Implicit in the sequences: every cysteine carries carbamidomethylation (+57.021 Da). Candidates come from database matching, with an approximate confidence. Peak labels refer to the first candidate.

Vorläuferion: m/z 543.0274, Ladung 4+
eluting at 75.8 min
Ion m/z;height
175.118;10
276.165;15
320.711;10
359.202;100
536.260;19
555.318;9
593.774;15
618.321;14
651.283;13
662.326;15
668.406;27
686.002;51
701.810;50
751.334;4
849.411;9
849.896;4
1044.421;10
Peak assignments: {"y1": 175.12, "y3": 359.20, "y9^2": 536.26, "b5": 555.32, "y10^2": 593.77, "y11^2": 651.28, "y17^3": 662.33, "b6": 668.41, "y18^3": 686.00, "y12^2": 701.81}
Call: LADRVLVTDDNPRTEDPSR, 99%
Modifications: none; Formula: C89H149N29O34; Theoretical neutral mass: 2168.0822 Da; Mass error: -0.8 ppm; Matched intensity: 83%; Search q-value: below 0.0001; From protein: UDP-N-acetylmuramoyl-L-alanyl-D-glutamate--2,6-diaminopimelate ligase (murE, Q88N81); Residues: 402-420; Organism: Pseudomonas putida; Measured neutral mass: 2168.080 Da; Stretches of unproven order: D3-V5, N11-D16, P17-S18

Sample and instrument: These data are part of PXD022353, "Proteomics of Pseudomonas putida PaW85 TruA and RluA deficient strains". Organism(s): Pseudomonas putida KT2440. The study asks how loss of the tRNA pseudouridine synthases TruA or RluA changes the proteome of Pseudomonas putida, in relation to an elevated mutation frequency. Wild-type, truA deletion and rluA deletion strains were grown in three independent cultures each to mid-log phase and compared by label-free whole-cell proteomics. Conditions of this sample: strain: PaW85 (KT2440 isogenic); material: whole cells; genotype: rluA deletion; medium: M9 glucose + casamino acids; time: mid-log phase. For digestion, trypsin was used. The instrument was LTQ Orbitrap XL.